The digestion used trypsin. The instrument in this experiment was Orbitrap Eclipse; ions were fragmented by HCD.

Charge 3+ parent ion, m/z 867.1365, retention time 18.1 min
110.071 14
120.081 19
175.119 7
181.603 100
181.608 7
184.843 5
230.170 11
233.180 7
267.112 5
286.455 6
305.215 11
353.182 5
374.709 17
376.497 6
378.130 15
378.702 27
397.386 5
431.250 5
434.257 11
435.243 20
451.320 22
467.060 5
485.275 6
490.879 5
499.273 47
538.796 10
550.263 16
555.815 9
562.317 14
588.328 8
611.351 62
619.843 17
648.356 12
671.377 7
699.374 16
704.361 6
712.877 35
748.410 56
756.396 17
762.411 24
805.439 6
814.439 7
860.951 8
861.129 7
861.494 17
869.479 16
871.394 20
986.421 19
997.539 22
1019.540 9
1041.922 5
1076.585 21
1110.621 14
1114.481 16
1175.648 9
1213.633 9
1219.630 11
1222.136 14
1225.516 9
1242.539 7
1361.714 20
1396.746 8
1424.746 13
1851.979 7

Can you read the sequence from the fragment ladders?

A neutral mass of 2598.388 Da follows from the precursor at m/z 867.1365 with charge 3+.

Beginning at water plus a proton (19.018), read the y ions from the C-terminus:
y1 451.320: +432.302 = K(+304.21)
y2 611.351: +160.031 = C(+57.02)
y3 748.410: +137.059 = H
y4 861.494: +113.084 = L/I
y6 1076.585: +215.091 = a gap that fits N + T, or Q + S (order open)
y7 1175.648: +99.063 = V
y 1361.714: +186.066 = a gap that fits W, or A + D, or E + G (order open)
Step from the last y ion to MH+: 1237.68 = residues not identified by this step

b series, N-terminal end first, starting from the mass of a proton (1.007):
b1 434.257: +433.250 = E with the terminal +304.21
b2 562.317: +128.060 = Q
b3 699.374: +137.057 = H
b4 756.396: +57.022 = G
b5 869.479: +113.083 = L/I
b6 997.539: +128.060 = Q
b7 1110.621: +113.082 = L/I
b 1424.746: +314.125 = a gap that fits Q + W (order open)
b 1851.979: +427.233 = residues not identified by this step
From the end of the b ladder to the whole peptide (MH+, less water): 729.41 = residues not identified by this step

Joining the ladders at b 1110.621 and y 1361.714: 128.07 = Q

Reading, N- to C-terminus: (+304.21)-EQHGLQLQ{186.066}V{215.091}LHC(+57.02)K(+304.21) (unresolved stretches are given as masses). L stands for leucine or isoleucine, which have the same mass.

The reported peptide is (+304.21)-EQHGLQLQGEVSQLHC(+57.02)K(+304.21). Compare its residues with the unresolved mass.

- GE: calculated 186.064, observed 186.066
- SQ: calculated 215.091, observed 215.091
The peptide's calculated mass is 2598.383 Da.

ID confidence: near certain
Annotated peaks: 110.07: immonium H, 305.22: tag ion, 374.71: y_3++, 378.70: b_4++, 431.25: y_4++, 434.26: b_1, 435.24: b_5++, 451.32: y_1, 499.27: b_6++, 538.80: y_6++, 555.82: b_7++, 562.32: b_2, 588.33: y_7++, 611.35: y_2, 619.84: b_8++, 648.36: b_9++, 671.38: a_3, 699.37: b_3, 704.36: b_10-NH3++, 712.88: b_10++, 748.41: y_3, 756.40: b_4, 762.41: b_11++, 860.95: b_13-H2O++, 861.13: p-H2O+++, 861.49: y_4, 869.48: b_5, 997.54: b_6, 1019.54: y_15++, 1076.59: y_6, 1110.62: b_7, 1175.65: y_7, 1361.71: y_9, 1396.75: a_10, 1424.75: b_10, 1851.98: b_14